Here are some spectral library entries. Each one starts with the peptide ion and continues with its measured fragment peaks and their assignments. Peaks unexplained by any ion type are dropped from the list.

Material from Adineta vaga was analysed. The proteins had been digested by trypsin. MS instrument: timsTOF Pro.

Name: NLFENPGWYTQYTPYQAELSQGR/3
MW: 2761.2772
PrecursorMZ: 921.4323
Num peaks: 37
360.203 5 y3
375.203 23 b3
389.183 16 PYQ internal
391.160 9 FEN internal
393.178 8 YTQ internal
447.231 40 y4
476.250 6 a4
494.226 8 TQYT internal
504.246 28 b4
560.316 26 y5
566.278 9 y10-NH3²⁺
574.789 100 y10²⁺
589.261 11 PYQAE internal
601.264 9 b5-NH3
618.288 64 b5
625.314 42 y11²⁺
689.359 41 y6
706.843 11 y12²⁺
733.330 19 PGWYTQ internal
760.392 66 y7
772.364 13 b7
821.398 11 y14²⁺
888.453 27 y8
902.930 19 y15²⁺
915.760 13 p-NH3³⁺
930.451 6 a8
941.421 6 b8-NH3
958.441 40 b8
1051.518 13 y9
1063.999 6 y18-H2O²⁺
1073.008 33 y18²⁺
1121.513 21 b9
1148.566 89 y10
1249.616 15 y11
1350.613 7 b11
1412.682 6 y12
1614.714 5 b13
P(correct): 0.99